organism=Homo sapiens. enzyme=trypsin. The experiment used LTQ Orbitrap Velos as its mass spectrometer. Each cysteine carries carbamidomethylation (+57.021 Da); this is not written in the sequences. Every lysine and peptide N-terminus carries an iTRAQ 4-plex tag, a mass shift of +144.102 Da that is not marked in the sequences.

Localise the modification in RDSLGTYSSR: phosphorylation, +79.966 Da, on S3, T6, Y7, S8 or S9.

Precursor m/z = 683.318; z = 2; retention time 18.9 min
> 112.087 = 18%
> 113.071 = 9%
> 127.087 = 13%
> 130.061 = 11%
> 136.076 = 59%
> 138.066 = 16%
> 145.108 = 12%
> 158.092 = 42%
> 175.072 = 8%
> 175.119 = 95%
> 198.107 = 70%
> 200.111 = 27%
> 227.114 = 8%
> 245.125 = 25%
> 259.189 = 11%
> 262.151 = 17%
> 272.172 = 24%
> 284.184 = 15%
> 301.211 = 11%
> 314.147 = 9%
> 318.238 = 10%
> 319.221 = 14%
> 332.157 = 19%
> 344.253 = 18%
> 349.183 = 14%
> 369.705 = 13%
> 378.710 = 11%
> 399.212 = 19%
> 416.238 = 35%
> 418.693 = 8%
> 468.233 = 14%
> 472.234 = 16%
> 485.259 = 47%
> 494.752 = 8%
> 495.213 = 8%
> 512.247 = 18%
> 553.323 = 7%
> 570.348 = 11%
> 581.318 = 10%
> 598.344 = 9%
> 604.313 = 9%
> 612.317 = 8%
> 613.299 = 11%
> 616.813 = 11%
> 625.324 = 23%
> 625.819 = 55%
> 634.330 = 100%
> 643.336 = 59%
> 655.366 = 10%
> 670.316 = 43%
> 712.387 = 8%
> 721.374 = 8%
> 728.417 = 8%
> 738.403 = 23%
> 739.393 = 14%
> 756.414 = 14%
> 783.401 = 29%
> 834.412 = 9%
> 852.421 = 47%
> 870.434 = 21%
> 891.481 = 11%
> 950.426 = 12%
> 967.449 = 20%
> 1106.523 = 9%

The site of modification is S3; the peptide is RDS(+79.97)LGTYSSR. Compatible with y5 at 613.299, y6 at 670.316 and y7 at 783.401: S3. Not compatible: T6. Evidence: y4 at 512.247, y6 at 670.316 and y7 at 783.401. Fits S3. Does not fit Y7. S3 accounts for y4 at 512.247, y6 at 670.316 and y7 at 783.401, which S8 cannot do.

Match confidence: 99%
Fragment matches:
- 175.119: y1
- 262.151: y2
- 349.183: y3
- 512.247: y4
- 613.299: y5
- 670.316: y6
- 783.401: y7
- 301.211: b1
- 416.238: b2
- 158.092: y1-NH3
- 245.125: y2-NH3
- 332.157: y3-NH3
- 852.421: y8-H3PO4
- 967.449: y9-H3PO4
- 399.212: b2-NH3
- 485.259: b3-H3PO4
- 598.344: b4-H3PO4
- 655.366: b5-H3PO4
- 756.414: b6-H3PO4
- 378.710: b6-H3PO4²⁺
- 418.693: b6-H2O²⁺
- 634.330: precursor-H3PO4²⁺
- 175.072: int(SS)
- 112.087: immonium R-NH3
- 136.076: immonium Y
- 145.108: tag ion